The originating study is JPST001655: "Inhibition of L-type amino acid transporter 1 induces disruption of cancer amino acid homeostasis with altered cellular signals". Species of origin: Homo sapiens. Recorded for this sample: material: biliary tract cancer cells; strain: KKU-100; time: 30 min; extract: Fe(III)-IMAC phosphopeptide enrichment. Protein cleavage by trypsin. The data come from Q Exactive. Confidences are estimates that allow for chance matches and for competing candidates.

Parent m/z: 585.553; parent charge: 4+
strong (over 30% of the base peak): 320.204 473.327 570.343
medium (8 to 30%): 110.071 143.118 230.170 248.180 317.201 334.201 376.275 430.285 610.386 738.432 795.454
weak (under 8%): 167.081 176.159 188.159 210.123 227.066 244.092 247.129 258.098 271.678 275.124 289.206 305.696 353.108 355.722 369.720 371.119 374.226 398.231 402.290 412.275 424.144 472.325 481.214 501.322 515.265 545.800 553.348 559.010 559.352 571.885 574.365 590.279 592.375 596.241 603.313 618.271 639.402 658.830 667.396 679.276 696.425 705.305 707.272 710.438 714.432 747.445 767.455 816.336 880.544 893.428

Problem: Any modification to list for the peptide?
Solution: Reportable modification: yes; a TMT 6/10/11-plex tag on the N-terminus, phosphorylation on S4 and a TMT 6/10/11-plex tag on K18.

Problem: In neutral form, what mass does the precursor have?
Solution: 2338.183 Da, the result of (m/z minus 1.00728) times 4.

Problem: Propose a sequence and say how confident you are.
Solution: [+229.1629]-SLAS[+79.9663]PAGLQDGSAQHHPK[+229.1629]
Confidence in the match: confident

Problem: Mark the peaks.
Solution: 110.07 immonium H; 230.17 whole tag; 244.09 internal QD; 247.13 internal HH-CO; 275.12 internal HH; 289.21 a1; 305.70 y3++; 317.20 b1; 374.23 y4++; 376.28 y1; 402.29 a2; 412.28 b2-H2O; 430.29 b2; 473.33 y2; 501.32 b3; 545.80 y8++; 570.34 b4-H3PO4; 592.38 y3-H2O; 603.31 y9++; 610.39 y3; 658.83 y10-NH3++; 667.40 b5-H3PO4; 738.43 b6-H3PO4; 747.45 y4; 795.45 b7-H3PO4; 893.43 b7

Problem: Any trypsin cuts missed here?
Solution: No.

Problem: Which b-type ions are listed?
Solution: b1, b2, b3 and b7.